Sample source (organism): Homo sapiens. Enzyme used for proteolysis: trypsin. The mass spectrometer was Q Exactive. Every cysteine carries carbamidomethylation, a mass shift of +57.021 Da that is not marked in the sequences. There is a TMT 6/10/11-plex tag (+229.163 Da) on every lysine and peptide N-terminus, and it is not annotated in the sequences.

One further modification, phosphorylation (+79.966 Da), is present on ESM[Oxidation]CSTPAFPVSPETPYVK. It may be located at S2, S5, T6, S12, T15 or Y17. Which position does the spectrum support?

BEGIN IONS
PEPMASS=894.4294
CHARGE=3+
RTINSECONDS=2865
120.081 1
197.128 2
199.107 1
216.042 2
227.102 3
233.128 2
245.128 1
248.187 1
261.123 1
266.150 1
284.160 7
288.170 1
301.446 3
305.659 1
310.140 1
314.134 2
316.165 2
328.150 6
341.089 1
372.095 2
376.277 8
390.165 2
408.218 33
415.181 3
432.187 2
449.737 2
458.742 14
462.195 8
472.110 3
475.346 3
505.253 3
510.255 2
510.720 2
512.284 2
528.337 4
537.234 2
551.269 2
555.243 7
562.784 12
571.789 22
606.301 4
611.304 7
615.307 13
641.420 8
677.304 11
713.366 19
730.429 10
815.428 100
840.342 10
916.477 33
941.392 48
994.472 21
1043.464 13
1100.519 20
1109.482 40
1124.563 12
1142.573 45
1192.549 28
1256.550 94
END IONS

Y17 carries the modification: ESM[Oxidation]CSTPAFPVSPETPY[Phospho]VK. For y4^2+ at 408.218 and y4 at 815.428, Y17 gives a match and placement on T15 gives none. A fit to y4^2+ at 408.218, y4 at 815.428 and y7 at 1142.573 is obtained with Y17 and not with S12. For y4 at 815.428, b6 at 941.392 and b9 at 1256.550, Y17 gives a match and placement on T6 gives none.

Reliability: 99%
Fragment assignments: 120.08 (Imm-F), 197.13 (internal PV), 199.11 (internal TP), 216.04 (Imm-Y(ph)), 227.10 (internal PE), 245.13 (internal FP), 266.15 (internal PVS-H2O), 284.16 (internal PVS), 310.14 (internal PET-H2O), 314.13 (internal SPE), 316.17 (internal PAF), 328.15 (internal PET), 341.09 (internal PY[Phospho]), 376.28 (y1), 408.22 (y4^2+), 415.18 (internal SPET), 449.74 (y5-H2O^2+), 458.74 (y5^2+), 475.35 (y2), 510.26 (internal PVSPE), 512.28 (internal PAFPV), 562.78 (y7-H2O^2+), 571.79 (y7^2+), 606.30 (y8-H2O^2+), 611.30 (internal PVSPET), 615.31 (y8^2+), 713.37 (y10^2+), 815.43 (y4), 840.34 (b5), 916.48 (y5), 941.39 (b6), 1109.48 (b8), 1124.56 (y7-H2O), 1142.57 (y7), 1192.55 (b9-CH4SO), 1256.55 (b9)